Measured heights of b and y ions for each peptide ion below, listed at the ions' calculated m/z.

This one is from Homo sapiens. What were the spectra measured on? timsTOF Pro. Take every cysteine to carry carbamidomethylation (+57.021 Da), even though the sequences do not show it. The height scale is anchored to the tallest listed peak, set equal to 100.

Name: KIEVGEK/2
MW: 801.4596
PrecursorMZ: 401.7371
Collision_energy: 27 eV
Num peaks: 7
242.186 16 b2
432.245 59 y4
470.297 48 b4
527.319 62 b5
561.288 100 y5
656.361 68 b6
674.372 28 y6

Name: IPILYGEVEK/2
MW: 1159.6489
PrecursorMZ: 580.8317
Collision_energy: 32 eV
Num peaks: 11
211.144 64 b2
276.155 55 y2
324.228 38 b3
375.224 60 y3
504.266 17 y4
561.288 56 y5
657.397 51 b6
724.351 100 y6
837.435 87 y7
950.519 80 y8
1047.572 44 y9

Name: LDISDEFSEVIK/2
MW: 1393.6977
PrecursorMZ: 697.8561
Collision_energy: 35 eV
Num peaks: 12
229.118 72 b2
260.197 47 y2
488.308 83 y4
544.261 66 b5
575.340 74 y5
722.408 47 y6
851.451 100 y7
966.478 92 y8
1053.510 94 y9
1135.515 37 b10
1166.594 45 y10
1281.621 50 y11

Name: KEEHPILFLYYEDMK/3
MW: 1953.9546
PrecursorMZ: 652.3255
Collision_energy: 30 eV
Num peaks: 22
367.695 62 b6 2+
393.180 42 y3
424.237 97 b7 2+
424.678 58 y6 2+
481.220 47 y7 2+
497.771 65 b8 2+
522.223 82 y4
524.246 38 b4
554.313 59 b9 2+
621.299 47 b5
685.286 87 y5
716.365 60 y11 2+
717.377 43 b11 2+
734.383 14 b6
839.412 54 b13 2+
847.467 28 b7
848.349 100 y6
961.434 34 y7
994.536 41 b8
1107.620 39 b9
1108.502 81 y8
1221.586 37 y9

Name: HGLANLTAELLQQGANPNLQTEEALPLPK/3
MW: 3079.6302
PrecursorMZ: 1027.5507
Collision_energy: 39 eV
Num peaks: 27
454.302 76 y4
493.252 15 b5
567.319 91 b11 2+
567.386 41 y5
606.336 9 b6
695.378 98 b13 2+
707.383 59 b7
723.889 83 b14 2+
725.401 82 y13 2+
759.407 98 b15 2+
767.466 57 y7
782.422 66 y14 2+
816.429 89 b16 2+
896.509 57 y8
907.463 100 b9
921.977 59 b18 2+
978.518 74 b19 2+
997.556 57 y9
1020.547 53 b10
1125.615 41 y10
1133.631 63 b11
1238.699 30 y11
1257.633 51 b24 2+
1261.690 46 b12
1446.770 61 b14
1449.795 25 y13
1631.850 22 b16

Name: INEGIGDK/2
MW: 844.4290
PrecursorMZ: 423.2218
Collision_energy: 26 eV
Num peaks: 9
262.140 15 y2
319.161 19 y3
357.177 30 b3
414.198 18 b4
432.245 24 y4
489.267 19 y5
584.304 33 b6
618.309 54 y6
732.352 100 y7

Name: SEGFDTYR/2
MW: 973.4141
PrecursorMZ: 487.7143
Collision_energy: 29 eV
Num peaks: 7
338.182 29 y2
421.172 22 b4
439.230 34 y3
554.257 35 y4
701.325 21 y5
758.347 100 y6
887.389 13 y7

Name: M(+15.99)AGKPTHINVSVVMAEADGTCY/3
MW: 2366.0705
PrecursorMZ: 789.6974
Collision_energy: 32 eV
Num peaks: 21
342.112 26 y2
483.745 100 b9 2+
500.181 30 y4
533.279 59 b10 2+
576.795 26 b11 2+
615.208 46 y5
626.329 57 b12 2+
675.864 63 b13 2+
686.245 44 y6
739.356 26 b7
741.384 34 b14 2+
776.902 57 b15 2+
815.288 22 y7
841.424 42 b16 2+
852.440 26 b8
934.456 48 b18 2+
962.966 33 b19 2+
1013.490 75 b20 2+
1017.365 34 y9
1075.006 39 y20 2+
1350.720 34 b13

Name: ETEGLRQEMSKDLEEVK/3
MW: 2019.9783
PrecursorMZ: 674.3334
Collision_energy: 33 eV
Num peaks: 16
504.266 7 y4
617.350 15 y5
668.327 100 y11 2+
686.347 25 b6
732.377 20 y6
814.405 16 b7
831.430 30 y14 2+
860.472 12 y7
895.951 34 y15 2+
937.944 26 b16 2+
943.448 13 b8
946.475 33 y16 2+
947.504 29 y8
1074.488 25 b9
1078.545 30 y9
1161.521 13 b10

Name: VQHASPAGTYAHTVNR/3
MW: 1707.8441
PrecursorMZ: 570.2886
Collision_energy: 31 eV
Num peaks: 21
313.672 100 y5 2+
365.193 71 b3
430.722 84 y7 2+
436.230 81 b4
489.278 54 y4
545.275 59 y10 2+
593.802 66 y11 2+
626.337 60 y5
637.318 66 y12 2+
672.836 55 y13 2+
697.374 55 y6
741.366 45 y14 2+
748.374 34 b8
860.437 49 y7
961.485 35 y8
1012.485 21 b10
1018.506 37 y9
1089.544 17 y10
1186.596 75 y11
1273.628 15 y12
1344.666 61 y13

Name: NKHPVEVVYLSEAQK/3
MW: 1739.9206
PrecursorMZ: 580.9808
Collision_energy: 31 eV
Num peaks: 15
346.208 69 y3
353.188 56 b6 2+
380.204 42 b3
402.722 79 b7 2+
419.719 100 y7 2+
469.253 79 y8 2+
562.283 65 y5
576.325 48 b5
675.367 52 y6
705.368 44 b6
804.436 75 b7
838.430 49 y7
903.505 56 b8
937.499 15 y8
1165.610 53 y10

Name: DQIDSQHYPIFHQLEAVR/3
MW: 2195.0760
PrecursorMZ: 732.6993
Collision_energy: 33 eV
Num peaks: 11
244.093 42 b2
357.177 49 b3
587.351 45 y5
686.872 100 y11 2+
715.410 39 y6
755.402 64 y12 2+
824.353 35 b7
920.460 50 y15 2+
977.003 18 y16 2+
1209.674 51 y10
1372.737 33 y11

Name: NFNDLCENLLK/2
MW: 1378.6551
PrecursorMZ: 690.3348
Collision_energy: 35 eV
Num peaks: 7
487.324 30 y4
491.188 74 b4
616.366 100 y5
776.397 56 y6
889.481 28 y7
1004.508 78 y8
1118.551 32 y9